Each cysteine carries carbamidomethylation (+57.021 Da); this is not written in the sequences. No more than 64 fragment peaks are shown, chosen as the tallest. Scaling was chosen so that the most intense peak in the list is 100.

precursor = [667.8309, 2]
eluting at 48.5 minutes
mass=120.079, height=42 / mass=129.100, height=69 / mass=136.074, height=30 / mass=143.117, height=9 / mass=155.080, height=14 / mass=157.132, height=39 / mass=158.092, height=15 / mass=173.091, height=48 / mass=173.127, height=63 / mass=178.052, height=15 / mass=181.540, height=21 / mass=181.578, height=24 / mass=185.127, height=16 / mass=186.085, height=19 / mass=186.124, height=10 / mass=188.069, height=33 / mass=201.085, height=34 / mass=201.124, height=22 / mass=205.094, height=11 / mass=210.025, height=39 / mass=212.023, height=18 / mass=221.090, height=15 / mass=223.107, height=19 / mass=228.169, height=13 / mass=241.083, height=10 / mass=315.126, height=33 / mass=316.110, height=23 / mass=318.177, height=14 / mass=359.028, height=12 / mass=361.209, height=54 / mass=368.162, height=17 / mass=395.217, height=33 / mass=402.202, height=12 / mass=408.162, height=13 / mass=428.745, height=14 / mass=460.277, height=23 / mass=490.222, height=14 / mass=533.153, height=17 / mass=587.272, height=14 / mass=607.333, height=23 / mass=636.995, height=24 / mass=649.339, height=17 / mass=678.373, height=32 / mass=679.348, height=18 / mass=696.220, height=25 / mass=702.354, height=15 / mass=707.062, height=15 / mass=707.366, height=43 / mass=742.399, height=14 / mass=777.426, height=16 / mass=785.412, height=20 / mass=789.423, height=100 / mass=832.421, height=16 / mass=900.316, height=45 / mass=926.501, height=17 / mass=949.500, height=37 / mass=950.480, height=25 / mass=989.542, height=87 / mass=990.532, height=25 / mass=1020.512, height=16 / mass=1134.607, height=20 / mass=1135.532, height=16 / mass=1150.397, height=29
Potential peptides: {"AENAGDVAFVKDV": 0.99}
Elemental formula: C58H91N15O21
Monoisotopic mass: 1333.6514 Da
Error: -3.1 ppm
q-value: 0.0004
Source protein: Lactotransferrin (LTF, P02788)
Species: Homo sapiens
Measured neutral mass: 1333.647 Da
Peak labels: 361.21 [y3], 173.09 [a2], 120.08 [F immonium], 949.50 [y9], 201.09 [b2], 315.13 [b3], 678.37 [y6], 460.28 [y4], 607.33 [y5], 368.16 [b4-H2O], 1020.51 [y10], 318.18 [int VAF]

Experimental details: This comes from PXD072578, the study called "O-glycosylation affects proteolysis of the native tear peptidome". Biological source: Homo sapiens. Conditions of this sample: material: tear fluid; extract: endogenous peptides (10 kDa filtrate). Take into account that no protease digestion was applied to these peptides. Fragmentation was carried out by HCD, with Orbitrap Eclipse as the instrument.